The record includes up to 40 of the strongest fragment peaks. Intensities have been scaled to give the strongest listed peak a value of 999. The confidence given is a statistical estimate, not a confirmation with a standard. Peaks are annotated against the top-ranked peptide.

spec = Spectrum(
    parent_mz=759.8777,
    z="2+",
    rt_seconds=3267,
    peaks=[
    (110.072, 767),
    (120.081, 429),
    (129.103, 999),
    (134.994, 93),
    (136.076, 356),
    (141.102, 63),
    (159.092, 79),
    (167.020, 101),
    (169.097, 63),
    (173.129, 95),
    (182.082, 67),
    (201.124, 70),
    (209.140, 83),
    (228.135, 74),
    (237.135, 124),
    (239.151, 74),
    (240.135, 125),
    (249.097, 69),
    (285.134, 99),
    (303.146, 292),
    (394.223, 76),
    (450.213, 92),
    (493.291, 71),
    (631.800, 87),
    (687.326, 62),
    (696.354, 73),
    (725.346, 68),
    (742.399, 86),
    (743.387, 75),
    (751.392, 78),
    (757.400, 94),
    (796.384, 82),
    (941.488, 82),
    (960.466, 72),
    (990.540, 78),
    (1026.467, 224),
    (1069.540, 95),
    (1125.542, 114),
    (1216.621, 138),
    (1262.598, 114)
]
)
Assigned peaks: 110.072 = Imm-H, 120.081 = Imm-F, 173.129 = internal VT-CO, 201.124 = internal VT, 209.140 = internal HV-CO, 237.135 = internal HV, 239.151 = b2-H2O+, 240.135 = b2-NH3+, 285.134 = y2-H2O+, 303.146 = y2+, 394.223 = b3+, 450.213 = y3+, 493.291 = b4+, 631.800 = y10++, 687.326 = y11-NH3++, 725.346 = y5+, 796.384 = y6+, 941.488 = b8+, 1026.467 = y8+, 1069.540 = b9+, 1125.542 = y9+, 1216.621 = b10+, 1262.598 = y10+
Top hit: KQHVTEAFQFHF
Match confidence: confident
Formula: C72H99N19O18
Calculated monoisotopic mass: 1517.7415 Da
Mass error: -0.5 ppm
Explained intensity: 58%
Bonds covered: 8 of 11
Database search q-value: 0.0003
Source protein: D-3-phosphoglycerate dehydrogenase (PHGDH, O43175)
Protein's organism: Homo sapiens

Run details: Species in the dataset: Escherichia coli and Homo sapiens. Experimental condition: strain: A549; material: cells. These are peptides measured without any protease digest. Instrument: Orbitrap Exploris 480 (fragmentation by HCD).